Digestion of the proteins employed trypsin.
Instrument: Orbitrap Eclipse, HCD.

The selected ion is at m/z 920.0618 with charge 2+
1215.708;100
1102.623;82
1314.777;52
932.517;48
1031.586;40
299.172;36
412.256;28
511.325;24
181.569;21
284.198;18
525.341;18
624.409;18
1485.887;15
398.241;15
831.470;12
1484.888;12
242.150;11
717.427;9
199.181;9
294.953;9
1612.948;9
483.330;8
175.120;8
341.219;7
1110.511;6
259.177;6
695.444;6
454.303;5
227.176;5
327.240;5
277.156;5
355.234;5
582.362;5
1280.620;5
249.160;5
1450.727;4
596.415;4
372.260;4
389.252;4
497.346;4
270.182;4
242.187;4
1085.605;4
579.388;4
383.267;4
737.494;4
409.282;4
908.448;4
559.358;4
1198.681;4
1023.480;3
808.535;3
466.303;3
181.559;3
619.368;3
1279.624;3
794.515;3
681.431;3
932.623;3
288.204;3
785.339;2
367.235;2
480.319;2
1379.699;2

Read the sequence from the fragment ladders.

The 2+ precursor at m/z 920.0618 corresponds to a neutral mass of 1838.109 Da.

y ladder as read from the C-terminus, with water plus a proton (19.018) as the base:
y1 175.120: +156.102 = R
y2 288.204: +113.084 = L/I
y3 389.252: +101.048 = T
y 559.358: +170.106 = perhaps A + V, or G + L/I (order unknown)
y 717.427: +158.069 = perhaps A + S, or G + T (order unknown)
y 831.470: +114.043 = N
y 932.517: +101.047 = T
y 1031.586: +99.069 = V
y 1102.623: +71.037 = A
y 1215.708: +113.085 = L/I
y 1314.777: +99.069 = V
y 1484.888: +170.111 = perhaps A + V, or G + L/I (order unknown)
y 1612.948: +128.060 = perhaps Q, or A + G (order unknown)
Subtract the last y ion from the whole peptide (MH+): 226.17 = a gap consistent with L/I + L/I

b series, N-terminal residue first, counted from a proton (1.007):
b2 227.176: +226.169 = a gap consistent with L/I + L/I
b3 284.198: +57.022 = G
b4 355.234: +71.036 = A
b 525.341: +170.107 = perhaps A + V, or G + L/I (order unknown)
b 624.409: +99.068 = V
b 737.494: +113.085 = L/I
b 808.535: +71.041 = A

That gives <226.169>GA<170.107>VLAVTN<158.069><170.106>TLR; these steps do not settle the rest. Mass does not tell L from I, so L stands for either.

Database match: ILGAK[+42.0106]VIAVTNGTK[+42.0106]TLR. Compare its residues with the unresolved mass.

226.169 = IL (calculated 226.168)
170.107 = K[+42.0106] (calculated 170.106)
158.069 = GT (calculated 158.069)
170.106 = K[+42.0106] (calculated 170.106)
The whole peptide comes to 1838.099 Da, against 1838.109 measured.

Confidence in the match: 90%
Interpreted peaks: {"175.120": "y1", "288.204": "y2", "389.252": "y3", "559.358": "y4", "717.427": "y6", "831.470": "y7", "932.517": "y8", "1031.586": "y9", "1102.623": "y10", "1215.708": "y11", "1314.777": "y12", "1484.888": "y13", "1612.948": "y15", "227.176": "b2", "284.198": "b3", "355.234": "b4", "525.341": "b5", "624.409": "b6", "737.494": "b7", "808.535": "b8", "454.303": "b9^2", "1085.605": "y10-17", "1198.681": "y11-17", "199.181": "a2", "327.240": "a4", "497.346": "a5", "596.415": "a6", "242.150": "AK[+42.0106] internal", "242.187": "K[+42.0106]V-28 internal", "270.182": "K[+42.0106]V internal", "299.172": "GAK[+42.0106] internal", "341.219": "AK[+42.0106]V internal", "383.267": "K[+42.0106]VI internal", "398.241": "GAK[+42.0106]V internal", "412.256": "LGAK[+42.0106] internal", "1485.887": "y13+i"}